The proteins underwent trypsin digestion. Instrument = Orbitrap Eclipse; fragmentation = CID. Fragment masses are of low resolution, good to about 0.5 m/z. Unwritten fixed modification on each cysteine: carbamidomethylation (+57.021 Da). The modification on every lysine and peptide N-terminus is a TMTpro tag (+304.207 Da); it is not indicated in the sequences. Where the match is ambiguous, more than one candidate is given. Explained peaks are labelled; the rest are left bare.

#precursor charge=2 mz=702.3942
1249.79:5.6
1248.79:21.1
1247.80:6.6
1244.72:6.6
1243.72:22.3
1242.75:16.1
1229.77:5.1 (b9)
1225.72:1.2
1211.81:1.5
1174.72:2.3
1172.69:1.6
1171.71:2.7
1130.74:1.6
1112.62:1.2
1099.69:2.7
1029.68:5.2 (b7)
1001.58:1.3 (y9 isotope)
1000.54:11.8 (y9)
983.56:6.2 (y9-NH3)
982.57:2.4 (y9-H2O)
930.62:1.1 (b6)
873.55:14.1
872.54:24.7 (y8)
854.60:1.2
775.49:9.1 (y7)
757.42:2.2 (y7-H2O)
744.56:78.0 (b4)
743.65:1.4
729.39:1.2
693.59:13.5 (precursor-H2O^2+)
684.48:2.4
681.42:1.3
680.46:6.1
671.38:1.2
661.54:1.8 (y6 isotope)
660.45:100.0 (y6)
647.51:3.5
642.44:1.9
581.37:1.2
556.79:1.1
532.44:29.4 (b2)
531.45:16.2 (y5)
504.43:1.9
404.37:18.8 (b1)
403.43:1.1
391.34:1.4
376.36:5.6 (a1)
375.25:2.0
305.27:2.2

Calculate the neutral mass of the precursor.
1402.774 Da; that is (m/z − 1.00728) times 2.

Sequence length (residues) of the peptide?
10 residues long.

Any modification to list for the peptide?
No reportable modification.

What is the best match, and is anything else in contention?
1. VQPDEGVTVR (99%)

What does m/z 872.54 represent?
Assignment for m/z 872.54: y8, i.e. the last 8 residues (PDEGVTVR), charge 1+.

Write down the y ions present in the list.
y5, y6, y7, y8 and y9.